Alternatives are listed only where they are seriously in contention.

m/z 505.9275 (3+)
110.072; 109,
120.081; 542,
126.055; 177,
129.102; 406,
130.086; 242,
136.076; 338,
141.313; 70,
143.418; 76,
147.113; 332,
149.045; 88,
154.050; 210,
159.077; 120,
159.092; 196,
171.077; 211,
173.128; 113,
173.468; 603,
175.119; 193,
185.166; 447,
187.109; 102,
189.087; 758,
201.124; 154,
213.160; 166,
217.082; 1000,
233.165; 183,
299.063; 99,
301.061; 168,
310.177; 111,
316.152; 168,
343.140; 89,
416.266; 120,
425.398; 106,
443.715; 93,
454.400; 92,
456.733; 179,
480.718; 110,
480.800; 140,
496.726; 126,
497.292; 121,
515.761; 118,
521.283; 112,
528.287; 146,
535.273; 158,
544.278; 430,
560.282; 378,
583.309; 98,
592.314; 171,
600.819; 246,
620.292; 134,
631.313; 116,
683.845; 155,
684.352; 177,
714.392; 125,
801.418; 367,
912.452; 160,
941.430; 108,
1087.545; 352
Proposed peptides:
* SEVLGTQSK(cm)AFYK, moderate
Measured neutral mass: 1514.761 Da
Fragment annotation: 120.081 -> imm F, 129.102 -> y(1)-18, 130.086 -> y(1)-17, 136.076 -> imm Y, 147.113 -> y(1), 159.077 -> internal GT, 185.166 -> internal VL-28, 189.087 -> a(2), 213.160 -> internal VL, 217.082 -> b(2), 310.177 -> y(2), 316.152 -> b(3), 456.733 -> y(7)-17(2+), 515.761 -> y(8)(2+), 528.287 -> y(4), 535.273 -> y(9)-18(2+), 544.278 -> y(9)(2+), 600.819 -> y(10)(2+), 714.392 -> y(5), 801.418 -> y(6), 912.452 -> y(7)-17, 1087.545 -> y(9)

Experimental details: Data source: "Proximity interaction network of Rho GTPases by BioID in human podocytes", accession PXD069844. Taxonomy: Homo sapiens. Sample conditions: material: immortalized podocytes, streptavidin pulldown; treatment: BioID bait Rac1; genotype: wild type. Proteolytic enzyme: trypsin. Instrument: Orbitrap Fusion.